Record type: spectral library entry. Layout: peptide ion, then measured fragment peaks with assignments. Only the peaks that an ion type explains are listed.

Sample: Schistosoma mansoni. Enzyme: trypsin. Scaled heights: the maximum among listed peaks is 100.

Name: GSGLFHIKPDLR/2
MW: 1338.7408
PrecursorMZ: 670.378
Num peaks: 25
110.071 24 H immonium
120.081 12 F immonium
175.119 23 y1
184.072 2 b3-H2O
223.156 4 internal-HI-CO
251.151 5 internal-HI
271.177 4 y2-NH3
285.134 4 internal-FH
287.171 6 a4
288.203 100 y2
315.167 5 b4
398.219 5 internal-LFH
483.258 4 y4-NH3
500.284 14 y4
571.300 9 a6
581.285 3 b6-H2O
599.293 25 b6
628.377 32 y5
684.382 4 a7
712.379 20 b7
741.461 30 y6
840.475 5 b8
878.523 24 y7
1025.589 16 y8
1052.548 20 b10
Probability correct: 99%

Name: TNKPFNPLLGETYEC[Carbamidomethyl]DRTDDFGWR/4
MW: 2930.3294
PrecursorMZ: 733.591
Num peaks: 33
211.144 8 internal-PL
212.103 2 internal-NP
216.097 10 b2
217.133 3 internal-PF-CO
245.129 2 internal-PF
288.120 2 internal-GET
327.166 2 b3-NH3
344.172 4 y2-NH3
359.171 16 internal-PFN
400.210 4 b7++
441.247 2 b4
456.222 2 internal-PFNP
487.264 2 internal-NKPF
510.293 2 internal-PLLGE
548.263 2 y4-NH3
565.288 100 y4
569.307 3 internal-PFNPL
584.271 2 y9++
588.320 3 b5
662.301 2 y5-H2O
664.281 2 y10++
680.314 32 y5
685.331 8 b6-NH3
702.356 75 b6
795.344 2 y6
896.393 7 y7
912.494 24 b8
1010.433 3 y16++
1052.490 4 y8
1150.499 3 y9-NH3
1439.550 4 y11-NH3
1906.765 33 y15
2019.859 27 y16
Probability correct: 99%

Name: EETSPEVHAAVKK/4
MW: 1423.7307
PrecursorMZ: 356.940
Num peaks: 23
102.055 24 a1
110.071 33 H immonium
129.102 100 y1-H2O
130.086 28 y1-NH3
147.113 31 y1
231.098 9 a2
241.082 22 b2-H2O
275.208 13 y2
280.140 7 internal-HAA
296.124 6 internal-SPE-H2O
314.135 6 internal-SPE
326.171 8 internal-PEV
327.208 4 y6++
342.129 14 b3-H2O
374.276 6 y3
379.209 17 internal-VHAA
445.314 12 y4
463.230 8 internal-PEVH
489.790 3 y9++
516.349 31 y5
605.301 16 internal-PEVHAA
653.408 24 y6
752.479 15 y7
Probability correct: 99%